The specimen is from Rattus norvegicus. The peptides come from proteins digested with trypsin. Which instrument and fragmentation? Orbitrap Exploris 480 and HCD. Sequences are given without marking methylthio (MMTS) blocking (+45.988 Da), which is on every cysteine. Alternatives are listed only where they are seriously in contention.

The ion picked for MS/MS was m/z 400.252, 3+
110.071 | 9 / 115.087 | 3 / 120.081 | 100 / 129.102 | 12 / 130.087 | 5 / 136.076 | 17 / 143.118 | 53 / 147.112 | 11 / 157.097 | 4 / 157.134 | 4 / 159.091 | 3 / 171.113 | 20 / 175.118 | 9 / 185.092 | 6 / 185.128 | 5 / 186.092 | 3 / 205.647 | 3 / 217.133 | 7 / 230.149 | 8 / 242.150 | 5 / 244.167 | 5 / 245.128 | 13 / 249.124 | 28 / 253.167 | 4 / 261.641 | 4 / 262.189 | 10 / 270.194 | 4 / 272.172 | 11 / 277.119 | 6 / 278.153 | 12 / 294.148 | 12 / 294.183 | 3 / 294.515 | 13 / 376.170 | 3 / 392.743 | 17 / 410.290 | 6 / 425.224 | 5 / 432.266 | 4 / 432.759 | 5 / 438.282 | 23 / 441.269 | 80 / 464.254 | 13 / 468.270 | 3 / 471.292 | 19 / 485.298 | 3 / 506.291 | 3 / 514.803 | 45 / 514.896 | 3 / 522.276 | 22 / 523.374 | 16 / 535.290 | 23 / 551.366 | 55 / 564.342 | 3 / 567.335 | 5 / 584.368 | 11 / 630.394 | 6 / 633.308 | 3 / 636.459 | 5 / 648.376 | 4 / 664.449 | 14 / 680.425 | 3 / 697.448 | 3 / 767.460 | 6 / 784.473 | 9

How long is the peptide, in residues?
Peptide length = 11 residues.

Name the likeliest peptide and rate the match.
LRPALLAGIM(+15.99)K (99%)

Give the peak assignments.
147.112 y1 | 294.148 y2 | 464.254 y4 | 535.290 y5 | 648.376 y6 | 270.194 b2 | 438.282 b4 | 551.366 b5 | 664.449 b6 | 129.102 y1-H2O | 130.087 y1-NH3 | 230.149 y2-CH4SO | 277.119 y2-NH3 | 471.292 y5-CH4SO | 253.167 b2-NH3 | 175.118 b3-H2O²⁺ | 410.290 a4 | 523.374 a5 | 636.459 a6 | 242.150 int LAG

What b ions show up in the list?
b2, b4, b5 and b6.

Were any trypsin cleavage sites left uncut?
It has none.

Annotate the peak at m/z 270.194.
Ion b2 is the peak at m/z 270.194: the first 2 residues (LR), charge 1+.

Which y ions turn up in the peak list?
y1, y2, y4, y5 and y6.